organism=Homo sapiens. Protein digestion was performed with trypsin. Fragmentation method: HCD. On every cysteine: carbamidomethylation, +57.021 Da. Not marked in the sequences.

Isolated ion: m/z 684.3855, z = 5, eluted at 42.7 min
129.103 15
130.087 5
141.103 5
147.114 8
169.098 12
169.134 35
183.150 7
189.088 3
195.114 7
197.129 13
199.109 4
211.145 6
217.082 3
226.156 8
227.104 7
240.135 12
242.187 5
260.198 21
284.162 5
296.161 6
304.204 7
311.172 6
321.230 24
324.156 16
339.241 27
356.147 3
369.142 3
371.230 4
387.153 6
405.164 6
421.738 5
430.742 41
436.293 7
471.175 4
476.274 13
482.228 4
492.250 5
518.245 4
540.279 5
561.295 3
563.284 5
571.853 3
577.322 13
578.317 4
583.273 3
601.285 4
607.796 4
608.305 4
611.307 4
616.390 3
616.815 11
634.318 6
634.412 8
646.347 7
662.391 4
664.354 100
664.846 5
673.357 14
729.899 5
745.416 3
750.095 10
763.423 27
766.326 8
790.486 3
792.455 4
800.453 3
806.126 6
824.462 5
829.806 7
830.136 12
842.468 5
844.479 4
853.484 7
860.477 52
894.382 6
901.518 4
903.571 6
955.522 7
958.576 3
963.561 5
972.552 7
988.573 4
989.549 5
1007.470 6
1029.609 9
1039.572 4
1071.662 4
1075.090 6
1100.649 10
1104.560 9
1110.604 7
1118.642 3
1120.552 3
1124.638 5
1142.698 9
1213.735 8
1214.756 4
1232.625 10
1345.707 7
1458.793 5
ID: KPLPPTPEEDQILKKPLPPEPAAAPVSTSELK, probability 99%
PTMs: none
Elemental formula: C156H257N37O48
Calculated mass: 3416.8807 Da
Explained intensity: 64%
Observed mass: 3416.891 Da
Ions assigned:
y1-H2O: 129.103
y1-NH3: 130.087
int PA-CO: 141.103
y1: 147.114
int PA: 169.098
int PV-CO: 169.134
int PL-CO: 183.150
int ST: 189.088
int PP: 195.114
int PV: 197.129
int PT: 199.109
int PL: 211.145
int SE: 217.082
b2: 226.156
int PE: 227.104
int PAA: 240.135
y2-H2O: 242.187
y2: 260.198
int PVS: 284.162
int PPT: 296.161
int PAAA: 311.172
b3-H2O: 321.230
int PPE: 324.156
b3: 339.241
int PEE: 356.147
y3-H2O: 371.230
int STSE: 405.164
b4: 436.293
int PEED: 471.175
y4: 476.274
int PPEPA: 492.250
int PPEPAA: 563.284
y5: 577.322
int PVSTSE: 601.285
b11-NH3^2: 608.305
b6-H2O: 616.390
b11^2: 616.815
y6-H2O: 646.347
y6: 664.354
b12-NH3^2: 664.846
b12^2: 673.357
b13^2: 729.899
y7-H2O: 745.416
b20^3: 750.095
y7: 763.423
b22^3: 806.126
b23^3: 829.806
b23^3 isotope: 830.136
b24^3: 853.484
b10: 1104.560
b20^2: 1124.638
b11: 1232.625
b12: 1345.707
b13: 1458.793